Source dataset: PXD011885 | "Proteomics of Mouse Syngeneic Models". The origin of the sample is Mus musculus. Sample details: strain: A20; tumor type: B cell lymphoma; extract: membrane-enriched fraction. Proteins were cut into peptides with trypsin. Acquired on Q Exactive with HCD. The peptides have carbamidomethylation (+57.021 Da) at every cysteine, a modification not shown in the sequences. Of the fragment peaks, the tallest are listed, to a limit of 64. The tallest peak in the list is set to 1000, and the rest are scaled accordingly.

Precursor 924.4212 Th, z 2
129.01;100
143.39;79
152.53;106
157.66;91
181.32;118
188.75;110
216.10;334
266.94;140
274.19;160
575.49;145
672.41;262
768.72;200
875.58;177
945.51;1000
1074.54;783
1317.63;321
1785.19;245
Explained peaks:
* 216.10 = b2
* 274.19 = y2
* 672.41 = y6
* 945.51 = y9
* 1074.54 = y10
* 1317.63 = y12
Candidate peptides:
* SQEGENEEGSEGELVVR (confidence 90%)
Modifications: none; Theoretical neutral mass: 1846.8181 Da; Precursor error: +5.3 ppm; Matched intensity: 65%; Backbone bonds with an ion: 6 of 16; Protein: Phosphatidylinositol 3,4,5-trisphosphate 5-phosphatase 1 (Inpp5d, Q9ES52); Species: Mus musculus